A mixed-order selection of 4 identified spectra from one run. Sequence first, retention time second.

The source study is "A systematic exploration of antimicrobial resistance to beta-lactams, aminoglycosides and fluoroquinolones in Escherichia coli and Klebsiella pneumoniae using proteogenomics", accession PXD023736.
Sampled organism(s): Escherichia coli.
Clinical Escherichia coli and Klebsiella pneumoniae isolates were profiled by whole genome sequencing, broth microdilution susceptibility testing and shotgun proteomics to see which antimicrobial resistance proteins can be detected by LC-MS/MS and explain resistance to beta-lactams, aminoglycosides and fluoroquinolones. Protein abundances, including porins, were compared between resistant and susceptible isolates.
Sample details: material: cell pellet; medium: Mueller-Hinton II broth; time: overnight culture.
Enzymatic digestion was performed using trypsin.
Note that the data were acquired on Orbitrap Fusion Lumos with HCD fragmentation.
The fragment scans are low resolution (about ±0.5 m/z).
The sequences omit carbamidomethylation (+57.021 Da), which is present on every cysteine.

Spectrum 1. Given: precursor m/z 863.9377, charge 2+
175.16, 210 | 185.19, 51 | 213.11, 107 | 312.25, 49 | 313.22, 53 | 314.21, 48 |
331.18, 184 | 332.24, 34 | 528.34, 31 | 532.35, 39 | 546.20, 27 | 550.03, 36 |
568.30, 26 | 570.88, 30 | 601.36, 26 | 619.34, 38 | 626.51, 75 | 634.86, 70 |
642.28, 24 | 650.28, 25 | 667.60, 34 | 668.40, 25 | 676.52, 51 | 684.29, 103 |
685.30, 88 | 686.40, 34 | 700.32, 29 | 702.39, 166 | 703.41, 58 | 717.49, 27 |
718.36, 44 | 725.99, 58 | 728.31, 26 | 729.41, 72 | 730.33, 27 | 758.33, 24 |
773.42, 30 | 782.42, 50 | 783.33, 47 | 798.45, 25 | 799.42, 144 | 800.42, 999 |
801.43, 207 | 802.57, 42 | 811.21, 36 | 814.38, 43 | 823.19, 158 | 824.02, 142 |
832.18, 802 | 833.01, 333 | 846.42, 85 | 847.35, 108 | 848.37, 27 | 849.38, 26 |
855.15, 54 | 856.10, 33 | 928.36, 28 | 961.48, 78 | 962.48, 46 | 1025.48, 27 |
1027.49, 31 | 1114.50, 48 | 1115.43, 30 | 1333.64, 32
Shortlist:
1. LVVM[Oxidation]HSVQDGQADRR (99%)
Annotation:
mz,ion
800.42,y(7)-NH3
175.16,y(1)
801.43,y(7)-NH3 M+1
331.18,y(2)
702.39,y(6)
799.42,y(7)-H2O
213.11,b(2)
684.29,y(6)-H2O
634.86,y(11)^2
703.41,y(6) M+1
313.22,y(2)-H2O
185.19,a(2)
782.42,b(7)
312.25,b(3)
1114.50,y(10)-NH3
1027.49,y(9)-NH3
1115.43,y(10)-NH3 M+1
928.36,y(8)-NH3
1025.48,b(9)
568.30,a(5)
Recorded at 8.2 min

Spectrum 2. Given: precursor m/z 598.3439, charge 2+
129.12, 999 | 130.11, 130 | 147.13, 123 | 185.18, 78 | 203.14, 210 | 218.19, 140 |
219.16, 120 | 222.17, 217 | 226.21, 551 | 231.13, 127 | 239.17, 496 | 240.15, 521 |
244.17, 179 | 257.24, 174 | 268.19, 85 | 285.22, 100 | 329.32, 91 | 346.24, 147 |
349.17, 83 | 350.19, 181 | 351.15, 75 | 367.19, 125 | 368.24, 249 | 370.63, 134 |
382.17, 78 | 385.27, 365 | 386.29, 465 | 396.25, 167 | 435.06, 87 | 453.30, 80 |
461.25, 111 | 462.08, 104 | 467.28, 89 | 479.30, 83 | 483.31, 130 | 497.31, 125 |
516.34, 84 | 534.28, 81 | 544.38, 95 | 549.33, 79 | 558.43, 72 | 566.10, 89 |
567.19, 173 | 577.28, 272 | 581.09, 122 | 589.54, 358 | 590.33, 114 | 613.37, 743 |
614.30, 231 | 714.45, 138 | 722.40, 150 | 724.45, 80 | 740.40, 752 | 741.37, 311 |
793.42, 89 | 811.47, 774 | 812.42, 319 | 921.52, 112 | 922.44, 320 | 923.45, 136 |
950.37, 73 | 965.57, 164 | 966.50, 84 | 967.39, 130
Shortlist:
1. QKQPTPGIQAK (99%)
Annotation:
mz,ion
129.12,y(1)-H2O
811.47,y(8)
613.37,y(6)
240.15,b(2)-NH3
239.17,b(2)-H2O
385.27,b(3)
589.54,precursor-H2O^2
812.42,y(8) M+1
368.24,b(3)-NH3
614.30,y(6) M+1
257.24,b(2)
346.24,y(3)
218.19,y(2)
714.45,y(7)
367.19,b(3)-H2O
147.13,y(1)
921.52,y(9)-H2O
516.34,y(5)
950.37,a(9)
Recorded at 5.5 min

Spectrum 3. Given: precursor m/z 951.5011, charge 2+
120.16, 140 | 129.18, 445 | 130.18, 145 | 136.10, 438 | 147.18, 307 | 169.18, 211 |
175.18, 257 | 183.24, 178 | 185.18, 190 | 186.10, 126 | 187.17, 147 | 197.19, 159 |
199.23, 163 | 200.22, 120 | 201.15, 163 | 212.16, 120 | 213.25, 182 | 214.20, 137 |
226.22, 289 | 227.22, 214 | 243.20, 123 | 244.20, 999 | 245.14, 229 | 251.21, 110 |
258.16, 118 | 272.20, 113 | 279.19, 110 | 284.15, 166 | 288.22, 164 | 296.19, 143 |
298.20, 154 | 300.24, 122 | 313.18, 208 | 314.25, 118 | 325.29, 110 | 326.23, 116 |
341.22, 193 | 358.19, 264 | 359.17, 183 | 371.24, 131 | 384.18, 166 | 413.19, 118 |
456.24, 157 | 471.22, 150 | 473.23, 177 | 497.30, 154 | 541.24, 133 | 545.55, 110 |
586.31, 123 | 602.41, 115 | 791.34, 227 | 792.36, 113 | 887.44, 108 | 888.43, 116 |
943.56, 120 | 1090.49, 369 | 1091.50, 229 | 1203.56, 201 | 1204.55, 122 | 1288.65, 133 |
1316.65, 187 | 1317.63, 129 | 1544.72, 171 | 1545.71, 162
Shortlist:
1. DYLRQDIGEILIDNPK (99%)
Annotation:
mz,ion
244.20,y(2)
129.18,y(1)-H2O
136.10,Imm-Y
1090.49,b(9)
147.18,y(1)
226.22,y(2)-H2O
358.19,y(3)
1091.50,b(9) M+1
791.34,b(6)
1203.56,b(10)
1316.65,b(11)
473.23,y(4)
1544.72,b(13)
1545.71,b(13) M+1
456.24,y(4)-NH3
471.22,y(8)^2
1288.65,a(11)
1317.63,b(11) M+1
586.31,y(5)
1204.55,b(10) M+1
602.41,b(10)^2
792.36,b(6) M+1
251.21,a(2)
279.19,b(2)
887.44,b(7)-NH3
Recorded at 56.1 min

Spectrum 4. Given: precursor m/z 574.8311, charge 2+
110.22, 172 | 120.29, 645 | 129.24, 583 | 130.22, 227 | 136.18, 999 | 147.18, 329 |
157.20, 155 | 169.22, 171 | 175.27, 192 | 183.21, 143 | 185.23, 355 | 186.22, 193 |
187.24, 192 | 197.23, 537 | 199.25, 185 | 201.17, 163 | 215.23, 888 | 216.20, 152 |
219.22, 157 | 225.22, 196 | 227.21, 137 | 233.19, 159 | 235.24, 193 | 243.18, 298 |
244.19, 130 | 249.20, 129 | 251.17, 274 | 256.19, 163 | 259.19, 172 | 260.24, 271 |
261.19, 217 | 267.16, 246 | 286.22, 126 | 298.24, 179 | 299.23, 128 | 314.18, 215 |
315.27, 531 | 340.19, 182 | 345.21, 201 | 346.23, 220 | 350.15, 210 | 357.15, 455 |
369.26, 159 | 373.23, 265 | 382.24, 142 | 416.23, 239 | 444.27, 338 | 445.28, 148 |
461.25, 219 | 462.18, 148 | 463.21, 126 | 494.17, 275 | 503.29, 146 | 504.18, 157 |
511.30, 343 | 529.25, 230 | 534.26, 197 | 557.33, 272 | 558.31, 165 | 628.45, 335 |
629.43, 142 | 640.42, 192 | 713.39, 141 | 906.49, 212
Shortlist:
1. EIDYAIALLK (99%)
Annotation:
mz,ion
136.18,Imm-Y
215.23,a(2)
129.24,y(1)-H2O
444.27,y(4)
628.45,y(6)
147.18,y(1)
243.18,b(2)
557.33,y(5)
260.24,y(2)
373.23,y(3)
906.49,y(8)
225.22,b(2)-H2O
340.19,b(3)-H2O
503.29,b(4)-H2O
629.43,y(6) M+1
Recorded at 55.6 min